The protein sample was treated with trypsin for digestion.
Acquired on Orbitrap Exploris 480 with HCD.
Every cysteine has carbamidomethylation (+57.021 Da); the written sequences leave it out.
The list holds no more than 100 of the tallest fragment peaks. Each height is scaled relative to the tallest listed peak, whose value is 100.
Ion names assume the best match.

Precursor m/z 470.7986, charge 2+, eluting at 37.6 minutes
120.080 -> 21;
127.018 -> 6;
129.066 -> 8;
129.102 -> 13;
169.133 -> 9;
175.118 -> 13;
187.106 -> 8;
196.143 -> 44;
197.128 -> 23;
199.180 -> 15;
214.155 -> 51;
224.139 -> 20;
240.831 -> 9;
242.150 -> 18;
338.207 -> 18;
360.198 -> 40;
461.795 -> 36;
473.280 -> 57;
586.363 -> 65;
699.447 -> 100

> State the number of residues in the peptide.
The peptide is 8 residues long.

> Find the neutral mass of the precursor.
Using (m/z − 1.00728) × 2, the mass is 939.583 Da.

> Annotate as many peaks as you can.
y1 175.12; y3 360.20; y4 473.28; y5 586.36; y6 699.45; b2 242.15; b2-18 224.14; b3-17 338.21; a2 214.16; parent-18^2+ 461.80

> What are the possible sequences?
QIILLGQR - 99%

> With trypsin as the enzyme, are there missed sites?
No missed sites.

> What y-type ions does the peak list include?
y1, y3, y4, y5 and y6.